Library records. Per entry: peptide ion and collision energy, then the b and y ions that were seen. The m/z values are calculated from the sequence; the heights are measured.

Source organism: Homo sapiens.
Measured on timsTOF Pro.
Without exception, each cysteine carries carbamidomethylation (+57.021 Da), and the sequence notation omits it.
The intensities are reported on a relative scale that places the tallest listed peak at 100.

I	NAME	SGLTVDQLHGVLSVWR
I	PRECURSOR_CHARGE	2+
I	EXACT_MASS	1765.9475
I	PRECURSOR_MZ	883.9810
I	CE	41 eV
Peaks
258.145 69% b(3) | 359.193 32% b(4)
660.383 100% y(5) | 701.346 90% b(7)
814.430 68% b(8) | 816.473 62% y(7)
951.489 53% b(9) | 953.532 60% y(8)
1008.511 32% b(10) | 1066.616 90% y(9)
1107.579 57% b(11) | 1194.674 46% y(10)
1220.663 56% b(12)
END

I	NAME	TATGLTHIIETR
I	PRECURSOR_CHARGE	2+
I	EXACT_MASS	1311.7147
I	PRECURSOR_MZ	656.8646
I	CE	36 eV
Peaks
274.140 18% b(3) | 276.167 31% y(2)
331.161 26% b(4) | 405.209 49% y(3)
444.245 18% b(5) | 518.293 55% y(4)
545.293 11% b(6) | 631.377 54% y(5)
682.352 26% b(7) | 768.436 100% y(6)
795.436 19% b(8) | 869.484 70% y(7)
908.520 22% b(9) | 982.568 36% y(8)
1037.563 22% b(10) | 1039.589 14% y(9)
1140.637 22% y(10)
END

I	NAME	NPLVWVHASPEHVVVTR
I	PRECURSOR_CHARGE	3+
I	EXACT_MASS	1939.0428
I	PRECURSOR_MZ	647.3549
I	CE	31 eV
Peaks
325.187 22% b(3) | 474.303 31% y(4)
573.372 42% y(5) | 610.335 70% b(5)
615.817 3% b(11) 2+ | 616.331 4% y(11) 2+
665.865 100% y(12) 2+ | 684.346 33% b(12) 2+
709.403 18% b(6) | 710.431 32% y(6)
758.905 42% y(13) 2+ | 808.439 41% y(14) 2+
839.473 34% y(7) | 864.981 16% y(15) 2+
936.526 20% y(8) | 1004.531 6% b(9)
1023.558 68% y(9) | 1094.595 25% y(10)
1367.686 20% b(12)
END

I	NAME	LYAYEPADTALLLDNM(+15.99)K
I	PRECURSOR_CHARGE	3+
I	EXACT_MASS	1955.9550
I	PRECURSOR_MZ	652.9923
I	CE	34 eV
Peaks
277.155 17% b(2) | 294.148 23% y(2)
348.192 57% b(3) | 375.197 38% y(6) 2+
408.191 26% y(3) | 511.255 20% b(4)
523.218 87% y(4) | 575.295 6% y(10) 2+
636.302 46% y(5) | 640.298 65% b(5)
659.340 26% y(12) 2+ | 737.350 19% b(6)
749.386 100% y(6) | 808.388 61% b(7)
862.470 39% y(7) | 923.415 16% b(8)
933.507 24% y(8) | 1024.462 17% b(9)
1034.555 22% y(9) | 1095.499 29% b(10)
1149.582 23% y(10) | 1208.583 15% b(11)
1220.619 12% y(11) | 1317.672 26% y(12)
END

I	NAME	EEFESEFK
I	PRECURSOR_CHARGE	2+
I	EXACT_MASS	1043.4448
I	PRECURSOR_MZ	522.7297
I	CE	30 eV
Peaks
259.092 100% b(2) | 294.181 51% y(2)
406.161 59% b(3) | 423.224 55% y(3)
510.256 41% y(4) | 639.298 58% y(5)
751.278 42% b(6) | 786.367 7% y(6)
898.346 45% b(7)
END